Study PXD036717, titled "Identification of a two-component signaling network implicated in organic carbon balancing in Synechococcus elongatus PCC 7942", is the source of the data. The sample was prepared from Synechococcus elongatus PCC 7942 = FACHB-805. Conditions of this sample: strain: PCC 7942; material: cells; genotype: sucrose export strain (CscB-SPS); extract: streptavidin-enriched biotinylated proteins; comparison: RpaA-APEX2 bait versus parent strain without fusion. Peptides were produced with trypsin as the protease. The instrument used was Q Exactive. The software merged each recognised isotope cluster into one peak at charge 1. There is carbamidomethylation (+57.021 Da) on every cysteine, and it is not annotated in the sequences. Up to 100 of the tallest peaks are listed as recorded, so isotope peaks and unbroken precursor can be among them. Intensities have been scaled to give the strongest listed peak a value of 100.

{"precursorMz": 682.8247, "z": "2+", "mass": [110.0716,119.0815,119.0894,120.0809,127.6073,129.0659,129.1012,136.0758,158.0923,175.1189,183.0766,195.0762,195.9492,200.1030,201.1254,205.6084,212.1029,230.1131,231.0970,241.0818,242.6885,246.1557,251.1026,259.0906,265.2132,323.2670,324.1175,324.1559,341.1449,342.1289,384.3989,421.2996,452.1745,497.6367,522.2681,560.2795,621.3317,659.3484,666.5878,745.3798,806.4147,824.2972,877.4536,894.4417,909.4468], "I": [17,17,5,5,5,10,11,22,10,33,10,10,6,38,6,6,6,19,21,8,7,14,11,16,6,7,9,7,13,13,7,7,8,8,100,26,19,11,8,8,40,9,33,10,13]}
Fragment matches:
175.1189	y1 +R
522.2681	y4 +PYS
621.3317	y5 +V
806.4147	y7 +GQ
877.4536	y8 +A
259.0906	b2 +EE
158.0923	y1-NH3
241.0818	b2-H2O
342.1289	b3-H2O
231.0970	a2
129.0659	int. AG
200.1030	int. QA
212.1029	int. TQ-H2O
230.1131	int. TQ
251.1026	int. YS
136.0758	immonium Y
Peptide candidates: {"EETQAGQVPYSR": 0.99}
Mods: none | Elemental formula: C57H89N17O22 | Error: -1.4 ppm | Matched intensity: 59% | Precursor neutral mass: 1363.635 Da | Order not fixed by the main ion series: T3-Q4, G6-Q7, P9-S11